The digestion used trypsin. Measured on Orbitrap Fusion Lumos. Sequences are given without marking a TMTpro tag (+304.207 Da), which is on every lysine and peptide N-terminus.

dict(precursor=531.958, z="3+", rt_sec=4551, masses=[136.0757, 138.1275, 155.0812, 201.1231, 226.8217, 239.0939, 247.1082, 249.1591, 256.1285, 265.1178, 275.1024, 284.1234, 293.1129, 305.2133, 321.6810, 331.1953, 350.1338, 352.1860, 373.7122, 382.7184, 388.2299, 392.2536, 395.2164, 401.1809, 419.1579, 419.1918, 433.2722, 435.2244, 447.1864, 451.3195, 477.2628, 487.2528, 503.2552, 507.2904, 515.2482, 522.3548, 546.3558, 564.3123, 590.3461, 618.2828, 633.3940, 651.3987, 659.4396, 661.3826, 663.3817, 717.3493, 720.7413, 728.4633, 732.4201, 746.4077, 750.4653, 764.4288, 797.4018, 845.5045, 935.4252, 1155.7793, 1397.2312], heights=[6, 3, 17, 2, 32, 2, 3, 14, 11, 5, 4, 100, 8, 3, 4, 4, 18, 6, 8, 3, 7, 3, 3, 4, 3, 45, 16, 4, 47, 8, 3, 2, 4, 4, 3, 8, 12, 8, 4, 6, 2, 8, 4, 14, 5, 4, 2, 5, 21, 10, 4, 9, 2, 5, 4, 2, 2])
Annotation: [(388.23, "y4+"), (503.26, "y5+"), (618.28, "y6+"), (717.35, "y7+"), (935.43, "y9+"), (433.27, "b1+"), (546.36, "b2+"), (659.44, "b3+"), (728.46, "b4-H2O+"), (305.21, "tag ion")]
Assignment: QILSMVDDAAAR
Match confidence: probable, 90%
Monoisotopic mass: 1592.8517 Da; Bonds covered: 7 of 11; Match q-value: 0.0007; Residues the ladder does not order: S4-M5, A9-R12